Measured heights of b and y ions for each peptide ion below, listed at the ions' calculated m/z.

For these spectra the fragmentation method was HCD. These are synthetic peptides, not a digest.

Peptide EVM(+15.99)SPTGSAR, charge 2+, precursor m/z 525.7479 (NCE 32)
175.119 40 y(1)
229.118 70 b(2)
246.156 40 y(2)
294.659 130 y(6)++
333.188 40 y(3)
338.175 30 y(7)++
376.154 60 b(3)
390.210 140 y(4)
411.692 60 y(8)++
461.227 10 y(9)++
491.257 130 y(5)
588.310 999 y(6)
675.342 669 y(7)
822.377 240 y(8)

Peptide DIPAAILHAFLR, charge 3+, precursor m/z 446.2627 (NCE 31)
175.119 111 y(1)
229.118 111 b(2)
288.203 32 y(2)
322.187 238 y(5)++
378.729 159 y(6)++
435.271 301 y(3)
470.790 285 y(8)++
506.309 999 y(4)
554.835 333 y(10)++
643.367 619 y(5)
756.452 539 y(6)
869.536 159 y(7)
940.573 206 y(8)
1011.610 127 y(9)

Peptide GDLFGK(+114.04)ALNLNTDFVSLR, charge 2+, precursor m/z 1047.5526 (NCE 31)
175.119 300 y(1)
286.140 340 b(3)
288.203 80 y(2)
375.235 549 y(3)
433.208 100 b(4)
474.303 170 y(4)
490.230 90 b(5)
621.372 430 y(5)
732.367 410 b(6)
736.399 140 y(6)
802.941 180 y(13)++
803.405 330 b(7)
831.452 300 y(14)++
837.446 240 y(7)
904.986 150 y(15)++
916.489 220 b(8)
951.489 689 y(8)
961.528 80 y(16)++
1030.532 160 b(9)
1064.573 639 y(9)
1143.616 70 b(10)
1178.616 979 y(10)
1291.700 669 y(11)
1362.738 999 y(12)
1661.897 130 y(14)

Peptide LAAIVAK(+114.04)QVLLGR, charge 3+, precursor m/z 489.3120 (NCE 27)
175.119 60 y(1)
185.128 999 b(2)
229.658 20 y(4)++
232.140 480 y(2)
256.166 569 b(3)
345.224 519 y(3)
369.250 160 b(4)
391.250 20 b(7)++
455.279 20 b(8)++
458.309 839 y(4)
464.290 270 y(7)++
468.318 90 b(5)
499.809 519 y(8)++
504.814 20 b(9)++
539.355 50 b(6)
549.343 919 y(9)++
557.377 539 y(5)
605.885 280 y(10)++
641.404 649 y(11)++
676.922 350 y(12)++
685.436 599 y(6)
781.493 30 b(7)
909.552 70 b(8)
927.573 240 y(7)
998.611 450 y(8)
1008.620 50 b(9)
1097.679 190 y(9)
1121.704 30 b(10)

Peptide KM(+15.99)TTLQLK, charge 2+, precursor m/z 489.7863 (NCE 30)
147.113 666 y(1)
260.197 397 y(2)
276.138 111 b(2)
296.162 63 b(5)++
360.191 16 b(6)++
377.185 32 b(3)
388.255 127 y(3)
416.733 16 b(7)++
478.233 95 b(4)
501.340 127 y(4)
591.317 286 b(5)
602.387 222 y(5)
703.435 999 y(6)
719.376 397 b(6)
832.460 206 b(7)
850.470 650 y(7)

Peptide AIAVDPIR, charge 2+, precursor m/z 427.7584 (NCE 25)
175.119 10 y(1)
185.128 330 b(2)
256.166 130 b(3)
335.698 20 y(6)++
355.234 10 b(4)
385.256 250 y(3)
392.240 20 y(7)++
500.283 200 y(4)
599.351 210 y(5)
670.388 999 y(6)

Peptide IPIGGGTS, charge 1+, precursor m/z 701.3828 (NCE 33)
207.098 70 y(2)
211.144 649 b(2)
324.228 130 b(3)
378.162 150 y(5)
381.250 180 b(4)
438.271 50 b(5)
491.246 80 y(6)
495.293 70 b(6)
588.299 999 y(7)
596.340 60 b(7)

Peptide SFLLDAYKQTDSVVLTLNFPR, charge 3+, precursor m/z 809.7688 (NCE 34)
175.119 140 y(1)
235.108 519 b(2)
272.172 210 y(2)
348.192 480 b(3)
374.211 30 y(6)++
419.240 150 y(3)
461.276 70 b(4)
533.283 380 y(4)
576.303 80 b(5)
641.819 40 b(11)++
646.367 440 y(5)
685.335 50 b(12)++
747.415 999 y(6)
809.452 80 y(14)++
860.499 849 y(7)
938.498 20 b(8)
959.567 609 y(8)
1058.636 70 y(9)
1066.557 70 b(9)
1145.668 100 y(10)
1167.604 30 b(10)
1170.634 20 y(20)++
1260.695 30 y(11)
1282.631 60 b(11)
1361.742 60 y(12)
1369.663 80 b(12)
1468.732 80 b(13)
1489.801 40 y(13)